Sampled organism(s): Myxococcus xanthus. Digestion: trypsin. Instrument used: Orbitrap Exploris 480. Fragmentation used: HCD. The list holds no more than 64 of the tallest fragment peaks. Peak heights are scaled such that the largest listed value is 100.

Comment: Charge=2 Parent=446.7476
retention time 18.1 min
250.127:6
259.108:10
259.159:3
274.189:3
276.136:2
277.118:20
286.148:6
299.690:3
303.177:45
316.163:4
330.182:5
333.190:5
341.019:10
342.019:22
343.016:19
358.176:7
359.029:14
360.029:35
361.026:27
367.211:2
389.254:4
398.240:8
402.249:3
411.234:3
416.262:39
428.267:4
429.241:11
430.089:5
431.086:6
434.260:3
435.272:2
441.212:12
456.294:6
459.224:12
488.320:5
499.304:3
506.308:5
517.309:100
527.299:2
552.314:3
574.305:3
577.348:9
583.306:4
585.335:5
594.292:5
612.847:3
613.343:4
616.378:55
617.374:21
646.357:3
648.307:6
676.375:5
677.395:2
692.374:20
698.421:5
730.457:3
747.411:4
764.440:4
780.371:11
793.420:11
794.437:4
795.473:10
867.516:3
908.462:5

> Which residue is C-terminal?
Arginine, R.

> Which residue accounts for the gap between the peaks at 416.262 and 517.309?
Spacing 101.047 -> threonine (T), residue mass 101.048.

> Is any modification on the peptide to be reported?
No, nothing to report.

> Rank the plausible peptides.
EFVTLAGR [0.99]

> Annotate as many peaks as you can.
y5 at 517.309; y6 at 616.378; y3 at 303.177; y4 at 416.262; b2 at 277.118; b4-H2O at 459.224; b2-H2O at 259.108; b3-H2O at 358.176; y3-NH3 at 286.148; y6-H2O++ at 299.690; y5-H2O at 499.304; y5++ at 259.159

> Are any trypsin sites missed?
There are none.

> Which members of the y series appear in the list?
y3, y4, y5 and y6.

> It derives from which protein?
ABC transporter (BHS09_28925, A0AAE6G467), residues 109 to 116 (other genes whose proteins hold it: 1).

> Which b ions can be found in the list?
b2.